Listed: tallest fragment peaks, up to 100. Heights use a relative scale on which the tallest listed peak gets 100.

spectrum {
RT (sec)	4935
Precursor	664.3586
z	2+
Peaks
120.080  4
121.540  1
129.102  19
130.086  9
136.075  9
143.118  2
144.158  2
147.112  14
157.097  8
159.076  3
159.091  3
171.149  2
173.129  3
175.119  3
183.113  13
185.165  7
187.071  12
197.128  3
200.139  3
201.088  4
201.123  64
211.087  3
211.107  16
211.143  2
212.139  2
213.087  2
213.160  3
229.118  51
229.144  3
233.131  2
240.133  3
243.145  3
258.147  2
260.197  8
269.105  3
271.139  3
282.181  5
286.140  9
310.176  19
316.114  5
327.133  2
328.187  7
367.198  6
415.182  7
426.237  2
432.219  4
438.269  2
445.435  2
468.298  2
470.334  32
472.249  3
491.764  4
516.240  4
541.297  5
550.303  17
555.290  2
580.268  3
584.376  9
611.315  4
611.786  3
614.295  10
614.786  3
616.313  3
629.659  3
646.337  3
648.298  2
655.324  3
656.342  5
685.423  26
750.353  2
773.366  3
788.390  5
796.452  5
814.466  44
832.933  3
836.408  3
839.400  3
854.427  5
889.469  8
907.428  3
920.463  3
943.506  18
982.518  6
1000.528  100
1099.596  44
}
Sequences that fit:
* EVVGEETNPLLK (prob. 99%)
Formula: C58H98N14O21 | Error: -0.3 ppm | Matched intensity: 75% | Bonds covered: 9 of 11 | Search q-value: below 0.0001 | Protein: Transglutaminase-like protein (CLOSTASPAR_04257, C0D4R1) | Location: 313-324 | Taxon: [Clostridium] asparagiforme
Labelled peaks: y9 1000.528 | a2 201.123 | b2 229.118 | y10 1099.596 | y7 814.466 | y4 470.334 | y6 685.423 | y1-H2O 129.102 | b3-H2O 310.176 | y8 943.506 | y10++ 550.303 | b2-H2O 211.107 | y1 147.112 | internal-GE 187.071 | y5 584.376 | internal-VGE 286.140 | y1-NH3 130.086 | internal-VG 157.097 | y2 260.197 | b3 328.187 | internal-VGEE 415.182 | y9-H2O 982.518 | b4-H2O 367.198 | y10-H2O++ 541.297 | internal-GEE 316.114 | y7-H2O 796.452 | y9-H2O++ 491.764 | internal-GE-CO 159.076 | internal-PL 211.143 | internal-NPLL 438.269 | internal-TNPL 426.237

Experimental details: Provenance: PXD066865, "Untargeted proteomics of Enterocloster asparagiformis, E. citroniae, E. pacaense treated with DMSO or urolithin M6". Sample details: material: cell lysate; treatment: vehicle (DMSO); time: 4 h. Enzyme: trypsin. Instrument | Orbitrap Fusion.